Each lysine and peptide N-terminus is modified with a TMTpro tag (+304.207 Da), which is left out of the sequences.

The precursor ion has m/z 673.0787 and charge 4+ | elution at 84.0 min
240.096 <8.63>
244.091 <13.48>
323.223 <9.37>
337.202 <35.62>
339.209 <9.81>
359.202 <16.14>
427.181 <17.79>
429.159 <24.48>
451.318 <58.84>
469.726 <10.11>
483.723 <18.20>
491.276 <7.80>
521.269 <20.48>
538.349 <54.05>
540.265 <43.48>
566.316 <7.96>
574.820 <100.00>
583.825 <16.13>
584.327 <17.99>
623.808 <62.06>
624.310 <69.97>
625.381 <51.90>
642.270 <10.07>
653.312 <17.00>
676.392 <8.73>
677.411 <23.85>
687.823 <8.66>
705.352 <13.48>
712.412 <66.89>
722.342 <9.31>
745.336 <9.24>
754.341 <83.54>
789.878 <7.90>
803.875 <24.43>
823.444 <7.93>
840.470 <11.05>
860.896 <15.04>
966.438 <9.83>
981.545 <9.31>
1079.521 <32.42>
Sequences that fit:
- M[Oxidation]S[Phospho]PHLLPESDVNEQSSSK [very high]
Theoretical neutral mass: 2688.2963 Da
Share of listed intensity explained: 60%
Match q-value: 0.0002
Explained peaks: 244.091 internal NE; 427.181 b4^2; 429.159 internal PESD; 451.318 y1; 483.723 b5^2; 491.276 b6-98^2; 521.269 b2-98; 538.349 y2; 540.265 b6^2; 625.381 y3; 642.270 internal PESDVN; 653.312 b8^2; 687.823 b9-18^2; 705.352 b10-98^2; 712.412 y4; 745.336 b10-18^2; 754.341 b10^2; 803.875 b11^2; 823.444 y5-17; 840.470 y5; 860.896 b12^2; 966.438 b5; 981.545 b6-98; 1079.521 b6

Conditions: Sample details: fraction: 5. Proteins were proteolysed with trypsin. Fragment ions were generated by HCD.